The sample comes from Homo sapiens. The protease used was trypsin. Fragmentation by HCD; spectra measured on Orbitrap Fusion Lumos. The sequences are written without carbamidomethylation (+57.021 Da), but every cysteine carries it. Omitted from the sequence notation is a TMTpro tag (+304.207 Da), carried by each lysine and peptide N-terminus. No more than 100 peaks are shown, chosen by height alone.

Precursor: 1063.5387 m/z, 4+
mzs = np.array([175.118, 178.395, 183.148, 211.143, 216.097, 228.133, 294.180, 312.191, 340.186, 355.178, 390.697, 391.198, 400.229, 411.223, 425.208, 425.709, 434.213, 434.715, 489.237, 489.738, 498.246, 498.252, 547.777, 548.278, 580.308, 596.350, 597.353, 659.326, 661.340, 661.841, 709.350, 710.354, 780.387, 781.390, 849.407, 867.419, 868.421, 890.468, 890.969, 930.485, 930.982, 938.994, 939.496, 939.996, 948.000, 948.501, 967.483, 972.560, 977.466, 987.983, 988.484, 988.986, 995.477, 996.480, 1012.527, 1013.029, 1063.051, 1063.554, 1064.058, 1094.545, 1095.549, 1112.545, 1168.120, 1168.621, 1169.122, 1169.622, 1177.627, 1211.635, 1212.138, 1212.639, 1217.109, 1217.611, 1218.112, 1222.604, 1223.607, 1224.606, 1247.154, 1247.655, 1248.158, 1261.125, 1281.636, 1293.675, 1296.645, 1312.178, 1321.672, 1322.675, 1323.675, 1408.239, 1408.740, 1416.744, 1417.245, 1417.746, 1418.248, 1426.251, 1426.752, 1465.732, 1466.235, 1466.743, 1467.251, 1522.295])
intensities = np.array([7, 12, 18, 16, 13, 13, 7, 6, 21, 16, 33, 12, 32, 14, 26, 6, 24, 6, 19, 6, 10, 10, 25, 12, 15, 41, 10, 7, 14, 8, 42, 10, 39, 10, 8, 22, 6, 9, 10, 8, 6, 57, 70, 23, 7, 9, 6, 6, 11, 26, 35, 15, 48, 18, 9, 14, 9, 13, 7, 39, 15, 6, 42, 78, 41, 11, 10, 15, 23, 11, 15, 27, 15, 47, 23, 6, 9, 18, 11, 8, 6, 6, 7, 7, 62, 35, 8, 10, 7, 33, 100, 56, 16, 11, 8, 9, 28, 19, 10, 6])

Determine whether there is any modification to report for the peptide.
Yes, the peptide bears phosphorylation on S31.

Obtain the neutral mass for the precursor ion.
(m/z − 1.00728) × 4 = 4250.126 Da.

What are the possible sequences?
GSMEASQVQVPLEASPITFPPPCAPERPPIS[+79.9663]PVPGAR [very strong, 99%]

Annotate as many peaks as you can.
y27-H3PO4^2 M+1: 1417.245
y22-H3PO4^2 M+1: 1168.621
y18-H3PO4^2 M+1: 939.496
b10: 1321.672
y18-H3PO4^2: 938.994
y27-H3PO4^2 M+2: 1417.746
b7: 995.477
b9: 1222.604
y22-H3PO4^2: 1168.120
b4: 709.350
y22-H3PO4^2 M+2: 1169.122
y6: 596.350
b5: 780.387
b8: 1094.545
y18^2 M+1: 988.484
b10 M+1: 1322.675
y27-H3PO4^2: 1416.744
y4: 400.229
y27^2 M+1: 1466.235
y22^2 M+1: 1217.611
y18^2: 987.983
y18-H3PO4^2 M+2: 939.996
y23-H3PO4^2 M+1: 1212.138
b9 M+1: 1223.607
b6: 867.419
int(PLE): 340.186
y27^2 M+2: 1466.743
y24-H3PO4^2 M+1: 1247.655
int(PL-CO): 183.148
b7 M+1: 996.480
y27-H3PO4^2 M+3: 1418.248
int(PL): 211.143
b8 M+1: 1095.549
b3: 580.308
y23-H3PO4^2: 1211.635
y22^2 M+2: 1218.112
y18^2 M+2: 988.986
y22^2: 1217.109
y19-H3PO4^2 M+1: 1013.029
int(PLEA): 411.223
int(QV): 228.133
int(SQ): 216.097
b7-H2O: 977.466
y24-H3PO4^2 M+2: 1248.158
y23-H3PO4^2 M+2: 1212.639
y22-H3PO4^2 M+3: 1169.622
b5 M+1: 781.390
int(PLEAS): 498.252
b4 M+1: 710.354
y6 M+1: 597.353
y27^2 M+3: 1467.251
y17-H3PO4^2 M+1: 890.969
y27^2: 1465.732
y24-H3PO4^2: 1247.154
y19-H3PO4^2: 1012.527
y17-H3PO4^2: 890.468
b6-H2O: 849.407
b10 M+2: 1323.675
y1: 175.118
int(PVP): 294.180
a7: 967.483
y10-H3PO4: 972.560
b9 M+2: 1224.606
b6 M+1: 868.421
a10: 1293.675
int(PIT): 312.191